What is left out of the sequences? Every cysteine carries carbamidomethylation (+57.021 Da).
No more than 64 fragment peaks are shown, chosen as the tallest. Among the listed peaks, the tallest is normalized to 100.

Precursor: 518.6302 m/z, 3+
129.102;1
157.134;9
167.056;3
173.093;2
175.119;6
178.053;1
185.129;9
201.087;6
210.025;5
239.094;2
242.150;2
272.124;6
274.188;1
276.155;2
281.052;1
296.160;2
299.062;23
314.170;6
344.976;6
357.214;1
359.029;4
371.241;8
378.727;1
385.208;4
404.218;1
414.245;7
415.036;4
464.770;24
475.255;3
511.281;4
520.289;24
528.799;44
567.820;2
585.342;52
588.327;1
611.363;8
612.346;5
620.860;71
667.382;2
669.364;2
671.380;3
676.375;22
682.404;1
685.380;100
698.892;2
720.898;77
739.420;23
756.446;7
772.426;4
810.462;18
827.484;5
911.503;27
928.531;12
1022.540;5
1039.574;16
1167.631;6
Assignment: LAEALQTAGATRPVR (99%)
Chemical formula: C66H116N22O21 | Error: +0.1 ppm | Matched intensity: 85% | Bond coverage: 11 of 14
Ion assignments: [(175.119, "y1"), (274.188, "y2"), (371.241, "y3"), (756.446, "y7"), (378.727, "y7++"), (827.484, "y8"), (414.245, "y8++"), (928.531, "y9"), (464.770, "y9++"), (528.799, "y10++"), (585.342, "y11++"), (620.860, "y12++"), (685.380, "y13++"), (720.898, "y14++"), (185.129, "b2"), (314.170, "b3"), (385.208, "b4"), (611.363, "y5-NH3"), (682.404, "y6-NH3"), (739.420, "y7-NH3"), (810.462, "y8-NH3"), (911.503, "y9-NH3"), (520.289, "y10-NH3++"), (612.346, "y12-NH3++"), (676.375, "y13-H2O++"), (296.160, "b3-H2O"), (157.134, "a2"), (357.214, "a4"), (173.093, "int TA"), (201.087, "int AE"), (242.150, "int LQ"), (272.124, "int AEA")]

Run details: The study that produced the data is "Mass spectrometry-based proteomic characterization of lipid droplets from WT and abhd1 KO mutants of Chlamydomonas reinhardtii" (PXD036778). The biological source of the sample is Chlamydomonas reinhardtii. The sample: material: isolated lipid droplets; treatment: nitrogen starvation; genotype: wild type. Enzyme: trypsin. Source instrument: Q Exactive HF.